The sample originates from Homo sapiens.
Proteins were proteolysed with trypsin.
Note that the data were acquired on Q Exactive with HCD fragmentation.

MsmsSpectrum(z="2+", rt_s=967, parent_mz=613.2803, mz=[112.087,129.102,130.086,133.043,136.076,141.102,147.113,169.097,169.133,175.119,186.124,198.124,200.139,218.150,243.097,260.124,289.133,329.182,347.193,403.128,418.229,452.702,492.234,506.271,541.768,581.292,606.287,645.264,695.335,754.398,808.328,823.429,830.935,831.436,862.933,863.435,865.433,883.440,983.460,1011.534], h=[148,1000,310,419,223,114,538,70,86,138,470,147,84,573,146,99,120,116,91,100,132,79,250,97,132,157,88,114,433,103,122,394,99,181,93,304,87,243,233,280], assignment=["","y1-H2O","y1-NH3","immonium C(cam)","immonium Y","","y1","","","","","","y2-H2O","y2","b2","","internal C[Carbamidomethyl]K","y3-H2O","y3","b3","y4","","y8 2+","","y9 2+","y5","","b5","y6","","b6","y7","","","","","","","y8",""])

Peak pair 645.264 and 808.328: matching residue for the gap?
Subtraction gives 163.064, which matches the residue mass of tyrosine (Y) (163.063).

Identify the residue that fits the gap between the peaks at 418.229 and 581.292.
Delta = 163.063; match: tyrosine (Y) (residue mass 163.063).

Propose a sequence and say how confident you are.
[Formyl]-DVC[Carbamidomethyl]KNYAEAK
Confidence: highly likely
Other possibilities: none found